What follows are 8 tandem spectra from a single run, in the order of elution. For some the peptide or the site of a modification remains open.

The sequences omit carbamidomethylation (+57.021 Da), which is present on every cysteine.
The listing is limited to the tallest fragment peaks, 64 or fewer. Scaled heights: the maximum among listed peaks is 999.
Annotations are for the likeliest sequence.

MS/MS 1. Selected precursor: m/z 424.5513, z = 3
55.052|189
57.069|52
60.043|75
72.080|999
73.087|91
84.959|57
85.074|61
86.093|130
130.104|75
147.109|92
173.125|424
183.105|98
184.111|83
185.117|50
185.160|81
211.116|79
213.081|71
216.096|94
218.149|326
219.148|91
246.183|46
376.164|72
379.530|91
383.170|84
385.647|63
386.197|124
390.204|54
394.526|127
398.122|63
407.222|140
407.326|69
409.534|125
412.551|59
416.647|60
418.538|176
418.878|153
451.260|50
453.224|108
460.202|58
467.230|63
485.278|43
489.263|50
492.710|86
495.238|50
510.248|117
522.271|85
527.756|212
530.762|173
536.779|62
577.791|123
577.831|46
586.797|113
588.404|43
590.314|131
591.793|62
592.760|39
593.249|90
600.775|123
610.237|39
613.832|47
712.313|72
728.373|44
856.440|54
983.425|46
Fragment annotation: no ion series assigned
Possible identities: unidentified
Neutral mass: 1270.632 Da

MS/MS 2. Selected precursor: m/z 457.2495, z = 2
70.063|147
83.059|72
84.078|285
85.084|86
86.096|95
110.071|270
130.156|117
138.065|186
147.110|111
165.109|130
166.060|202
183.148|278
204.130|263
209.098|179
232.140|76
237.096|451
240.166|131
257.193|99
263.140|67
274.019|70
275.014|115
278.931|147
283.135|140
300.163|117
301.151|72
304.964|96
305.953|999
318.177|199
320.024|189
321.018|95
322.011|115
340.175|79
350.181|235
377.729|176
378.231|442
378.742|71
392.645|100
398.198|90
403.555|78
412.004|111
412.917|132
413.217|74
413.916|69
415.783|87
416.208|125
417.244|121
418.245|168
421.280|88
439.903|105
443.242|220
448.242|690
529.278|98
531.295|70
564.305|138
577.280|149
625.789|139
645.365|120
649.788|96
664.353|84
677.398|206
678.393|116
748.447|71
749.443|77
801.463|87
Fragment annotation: no ion series assigned
Possible identities: unknown
Neutral mass: 912.484 Da

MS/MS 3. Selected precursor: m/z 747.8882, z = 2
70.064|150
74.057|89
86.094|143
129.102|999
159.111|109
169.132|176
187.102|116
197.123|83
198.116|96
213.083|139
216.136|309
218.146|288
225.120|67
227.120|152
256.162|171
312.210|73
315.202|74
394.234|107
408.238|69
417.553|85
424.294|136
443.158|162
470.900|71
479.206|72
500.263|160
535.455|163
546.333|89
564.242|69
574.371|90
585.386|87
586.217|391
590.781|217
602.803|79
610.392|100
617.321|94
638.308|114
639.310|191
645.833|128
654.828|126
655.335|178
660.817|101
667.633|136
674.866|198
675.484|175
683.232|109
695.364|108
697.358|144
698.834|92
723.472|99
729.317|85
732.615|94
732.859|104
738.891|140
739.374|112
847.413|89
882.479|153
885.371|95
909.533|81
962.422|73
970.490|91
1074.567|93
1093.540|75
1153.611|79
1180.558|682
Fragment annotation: no ion series assigned
Possible identities: none found
Neutral mass: 1493.762 Da

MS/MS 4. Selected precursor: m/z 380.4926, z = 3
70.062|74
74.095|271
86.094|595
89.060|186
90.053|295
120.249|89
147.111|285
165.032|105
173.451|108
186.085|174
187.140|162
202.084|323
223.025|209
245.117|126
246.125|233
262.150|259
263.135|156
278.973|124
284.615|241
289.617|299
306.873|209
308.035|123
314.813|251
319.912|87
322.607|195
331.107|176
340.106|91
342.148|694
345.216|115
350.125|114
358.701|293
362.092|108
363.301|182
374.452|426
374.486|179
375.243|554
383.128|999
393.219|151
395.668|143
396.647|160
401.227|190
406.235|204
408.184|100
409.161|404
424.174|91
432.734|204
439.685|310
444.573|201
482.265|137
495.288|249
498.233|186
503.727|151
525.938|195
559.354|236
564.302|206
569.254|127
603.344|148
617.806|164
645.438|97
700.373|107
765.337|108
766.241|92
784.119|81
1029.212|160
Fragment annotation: no ion series assigned
Possible identities: unassigned
Neutral mass: 1138.456 Da

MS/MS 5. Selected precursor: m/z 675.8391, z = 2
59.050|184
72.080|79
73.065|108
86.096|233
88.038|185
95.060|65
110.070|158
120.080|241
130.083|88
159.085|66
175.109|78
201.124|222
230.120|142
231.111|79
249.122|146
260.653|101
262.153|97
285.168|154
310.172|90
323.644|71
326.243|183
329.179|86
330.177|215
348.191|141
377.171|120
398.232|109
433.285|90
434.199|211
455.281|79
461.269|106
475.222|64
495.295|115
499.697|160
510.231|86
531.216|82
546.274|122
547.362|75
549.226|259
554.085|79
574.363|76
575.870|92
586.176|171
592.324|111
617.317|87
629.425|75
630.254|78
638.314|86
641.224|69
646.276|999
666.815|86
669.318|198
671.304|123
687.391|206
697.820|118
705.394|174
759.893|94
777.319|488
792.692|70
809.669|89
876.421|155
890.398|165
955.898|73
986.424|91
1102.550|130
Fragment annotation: no ion series assigned
Possible identities: none found
Neutral mass: 1349.664 Da

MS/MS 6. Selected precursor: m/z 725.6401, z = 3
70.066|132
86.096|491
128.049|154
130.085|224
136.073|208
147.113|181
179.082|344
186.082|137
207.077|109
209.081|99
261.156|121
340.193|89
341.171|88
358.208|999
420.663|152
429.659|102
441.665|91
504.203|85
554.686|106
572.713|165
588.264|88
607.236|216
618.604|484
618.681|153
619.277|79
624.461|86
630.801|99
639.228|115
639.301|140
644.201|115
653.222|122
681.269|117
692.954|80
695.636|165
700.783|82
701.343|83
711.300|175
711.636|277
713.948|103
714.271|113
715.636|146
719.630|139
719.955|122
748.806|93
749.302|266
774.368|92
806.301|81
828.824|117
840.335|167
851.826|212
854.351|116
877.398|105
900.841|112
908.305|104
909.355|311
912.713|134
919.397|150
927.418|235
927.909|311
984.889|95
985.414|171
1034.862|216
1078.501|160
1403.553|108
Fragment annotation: no ion series assigned
Possible identities: no peptide assigned
Neutral mass: 2173.898 Da

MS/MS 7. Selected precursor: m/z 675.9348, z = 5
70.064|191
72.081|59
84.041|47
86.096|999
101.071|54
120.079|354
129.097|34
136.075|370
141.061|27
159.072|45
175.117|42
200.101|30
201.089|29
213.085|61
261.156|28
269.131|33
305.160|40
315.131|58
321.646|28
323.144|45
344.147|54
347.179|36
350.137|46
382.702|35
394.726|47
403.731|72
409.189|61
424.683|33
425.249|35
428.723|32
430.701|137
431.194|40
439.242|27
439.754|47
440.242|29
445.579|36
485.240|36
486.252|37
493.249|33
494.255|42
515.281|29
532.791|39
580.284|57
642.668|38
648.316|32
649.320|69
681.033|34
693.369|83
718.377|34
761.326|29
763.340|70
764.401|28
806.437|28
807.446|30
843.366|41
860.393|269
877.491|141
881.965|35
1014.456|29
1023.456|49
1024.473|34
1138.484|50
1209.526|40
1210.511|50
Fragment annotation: no ion series assigned
Possible identities: no reliable match
Neutral mass: 3374.638 Da

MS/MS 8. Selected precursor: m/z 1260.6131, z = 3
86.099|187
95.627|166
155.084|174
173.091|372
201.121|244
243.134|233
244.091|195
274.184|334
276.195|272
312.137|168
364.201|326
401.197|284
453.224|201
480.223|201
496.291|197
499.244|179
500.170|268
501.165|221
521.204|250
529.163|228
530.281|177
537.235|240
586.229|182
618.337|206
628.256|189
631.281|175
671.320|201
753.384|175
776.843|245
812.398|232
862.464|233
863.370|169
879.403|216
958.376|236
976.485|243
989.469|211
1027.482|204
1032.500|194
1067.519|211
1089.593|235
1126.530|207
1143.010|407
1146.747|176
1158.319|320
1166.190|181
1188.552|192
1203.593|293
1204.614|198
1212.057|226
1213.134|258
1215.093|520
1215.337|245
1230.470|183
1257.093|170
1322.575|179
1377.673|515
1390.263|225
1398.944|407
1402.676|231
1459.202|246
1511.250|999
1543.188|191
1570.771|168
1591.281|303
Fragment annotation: no ion series assigned
Possible identities: no peptide assigned
Neutral mass: 3778.817 Da

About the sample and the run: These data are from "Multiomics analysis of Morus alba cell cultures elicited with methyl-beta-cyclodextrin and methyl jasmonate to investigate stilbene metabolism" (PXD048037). The analysed material came from Morus alba. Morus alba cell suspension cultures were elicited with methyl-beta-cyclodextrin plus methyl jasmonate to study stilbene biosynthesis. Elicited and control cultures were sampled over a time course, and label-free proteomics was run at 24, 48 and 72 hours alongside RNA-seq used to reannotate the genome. Sample conditions: material: suspension culture cells; extract: total protein, phenol extraction, tryptic digest; time: 72 h. The peptides result from digestion with trypsin. How were the spectra acquired? On 6550 iFunnel Q-TOF LC/MS, using CID.